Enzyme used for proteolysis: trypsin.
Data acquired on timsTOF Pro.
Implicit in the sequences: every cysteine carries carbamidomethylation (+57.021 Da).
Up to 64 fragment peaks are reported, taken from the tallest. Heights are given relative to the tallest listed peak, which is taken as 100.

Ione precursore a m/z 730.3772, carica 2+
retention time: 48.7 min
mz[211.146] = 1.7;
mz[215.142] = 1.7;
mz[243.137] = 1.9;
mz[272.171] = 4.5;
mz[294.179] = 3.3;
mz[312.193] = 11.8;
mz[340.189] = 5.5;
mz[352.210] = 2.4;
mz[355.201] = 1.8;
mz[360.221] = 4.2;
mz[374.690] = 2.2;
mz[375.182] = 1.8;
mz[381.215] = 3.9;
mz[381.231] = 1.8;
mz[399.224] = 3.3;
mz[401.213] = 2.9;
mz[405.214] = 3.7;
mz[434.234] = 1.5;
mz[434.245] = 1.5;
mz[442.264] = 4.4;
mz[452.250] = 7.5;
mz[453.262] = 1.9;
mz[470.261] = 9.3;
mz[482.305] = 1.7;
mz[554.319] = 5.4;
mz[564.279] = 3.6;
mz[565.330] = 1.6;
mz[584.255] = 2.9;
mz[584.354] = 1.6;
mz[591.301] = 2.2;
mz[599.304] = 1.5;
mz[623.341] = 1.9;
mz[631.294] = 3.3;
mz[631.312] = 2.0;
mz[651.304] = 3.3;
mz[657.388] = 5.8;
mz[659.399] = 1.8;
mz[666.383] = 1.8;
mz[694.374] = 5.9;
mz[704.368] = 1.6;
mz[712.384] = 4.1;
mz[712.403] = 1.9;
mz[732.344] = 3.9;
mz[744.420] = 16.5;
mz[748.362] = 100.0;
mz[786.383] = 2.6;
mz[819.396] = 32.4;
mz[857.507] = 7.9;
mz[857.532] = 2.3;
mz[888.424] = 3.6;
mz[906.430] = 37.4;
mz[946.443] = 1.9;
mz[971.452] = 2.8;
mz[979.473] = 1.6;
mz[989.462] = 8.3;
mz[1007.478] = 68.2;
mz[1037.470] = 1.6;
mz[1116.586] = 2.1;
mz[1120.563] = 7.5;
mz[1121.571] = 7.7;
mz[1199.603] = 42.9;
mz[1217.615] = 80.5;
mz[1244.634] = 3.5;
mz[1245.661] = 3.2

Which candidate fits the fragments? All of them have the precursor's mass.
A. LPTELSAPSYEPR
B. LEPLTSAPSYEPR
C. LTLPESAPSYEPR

Select B (LEPLTSAPSYEPR). Count the b and y ions that match: 12 for A, 16 for B and 11 for C.

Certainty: very strong, 99%
Peak identities: {"internal PL": 211.146, "a2": 215.142, "b2": 243.137, "y2": 272.171, "a3": 312.193, "b3": 340.189, "y6(2+)": 374.690, "internal PLTS": 399.224, "y3": 401.213, "b4": 453.262, "internal PLTSA": 470.261, "b5": 554.319, "y4": 564.279, "b6-18": 623.341, "y5": 651.304, "b7-18": 694.374, "b7": 712.384, "y6": 748.362, "y7": 819.396, "y8-18": 888.424, "y8": 906.430, "y9-18": 989.462, "y9": 1007.478, "y10": 1120.563, "y10+i": 1121.571, "y11-18": 1199.603, "y11": 1217.615}